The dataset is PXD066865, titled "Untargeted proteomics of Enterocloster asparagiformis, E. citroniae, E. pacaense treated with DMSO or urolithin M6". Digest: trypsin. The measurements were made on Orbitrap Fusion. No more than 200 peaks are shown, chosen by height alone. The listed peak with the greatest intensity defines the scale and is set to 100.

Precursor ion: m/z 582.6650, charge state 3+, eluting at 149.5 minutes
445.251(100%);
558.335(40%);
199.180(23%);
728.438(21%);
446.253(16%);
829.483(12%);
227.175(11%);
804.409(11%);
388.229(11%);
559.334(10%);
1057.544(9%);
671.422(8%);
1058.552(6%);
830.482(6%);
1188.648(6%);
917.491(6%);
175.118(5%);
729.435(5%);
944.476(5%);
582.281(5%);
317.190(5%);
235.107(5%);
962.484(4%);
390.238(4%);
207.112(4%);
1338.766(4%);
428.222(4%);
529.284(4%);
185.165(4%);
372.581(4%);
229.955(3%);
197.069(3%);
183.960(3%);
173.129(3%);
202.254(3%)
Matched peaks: 175.118 y1; 199.180 a2; 207.112 internal YA-28; 227.175 b2; 235.107 internal YA; 317.190 y3; 388.229 y4; 390.238 b3; 428.222 y5-17; 445.251 y5; 446.253 y5 isotope; 558.335 y6; 559.334 y6 isotope; 671.422 y7; 728.438 y8; 729.435 y8 isotope; 804.409 b7; 829.483 y9; 830.482 y9 isotope; 917.491 b8; 1057.544 b10-18; 1058.552 b10-18 isotope; 1188.648 b11
Leading candidate: ILYAVDELTGLIGAAAR
Conf.: 99%
Modifications: none
Elemental formula: C79H132N20O24
Theoretical neutral mass: 1744.9723 Da
Error: +0.5 ppm
Intensity explained: 88%
Backbone bonds with an ion: 11 of 16
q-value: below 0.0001
Protein match: Hydrolase (ABID13_000081, A0A3E2VFF4)
Residues: 109-125
Organism: Enterocloster citroniae